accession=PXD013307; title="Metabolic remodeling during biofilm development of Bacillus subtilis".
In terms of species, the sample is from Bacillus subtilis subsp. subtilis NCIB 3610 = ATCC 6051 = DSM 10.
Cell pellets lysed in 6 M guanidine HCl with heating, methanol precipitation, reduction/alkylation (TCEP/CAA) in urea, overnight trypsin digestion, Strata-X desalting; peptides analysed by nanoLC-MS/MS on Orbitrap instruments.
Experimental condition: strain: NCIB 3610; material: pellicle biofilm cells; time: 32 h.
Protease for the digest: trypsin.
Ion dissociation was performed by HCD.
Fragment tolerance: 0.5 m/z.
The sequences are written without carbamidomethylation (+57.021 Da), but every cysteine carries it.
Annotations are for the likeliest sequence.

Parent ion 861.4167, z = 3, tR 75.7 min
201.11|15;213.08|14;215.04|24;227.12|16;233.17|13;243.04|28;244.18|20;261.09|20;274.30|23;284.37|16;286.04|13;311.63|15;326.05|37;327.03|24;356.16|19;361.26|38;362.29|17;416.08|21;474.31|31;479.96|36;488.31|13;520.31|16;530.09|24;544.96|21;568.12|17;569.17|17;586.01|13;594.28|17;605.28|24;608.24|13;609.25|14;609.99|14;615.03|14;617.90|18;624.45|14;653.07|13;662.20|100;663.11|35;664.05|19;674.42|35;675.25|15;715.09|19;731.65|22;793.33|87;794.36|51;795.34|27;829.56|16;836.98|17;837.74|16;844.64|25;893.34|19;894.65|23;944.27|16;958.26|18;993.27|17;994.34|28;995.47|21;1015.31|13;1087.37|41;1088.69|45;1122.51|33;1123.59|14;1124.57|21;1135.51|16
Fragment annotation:
* 361.26 = y3
* 474.31 = y4
* 605.28 = y5
* 662.20 = y6
* 793.33 = y7
* 1122.51 = y10
* 227.12 = b4^2
* 958.26 = b8
* 479.96 = b8^2
* 1087.37 = b9
* 617.90 = b10^2
* 674.42 = b11^2
* 836.98 = b14-18^2
* 663.11 = y6 M+1
* 794.36 = y7 M+1
* 1123.59 = y10 M+1
Assignment: HVESFDNEEFLLETVMGMLSVR
How sure: near certain
Competing matches: n/a
Molecular formula: C113H176N28O37S2
Theoretical neutral mass: 2581.2193 Da
Share of listed intensity explained: 39%
Bonds covered: 11 of 21
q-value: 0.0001
Protein match: Spore protein YabP (yabP, P37558)
Taxon: Bacillus subtilis
Measured neutral mass: 2581.228 Da
Stretches of unproven order: H1-S4, F5-E8, E13-V15, S20-R22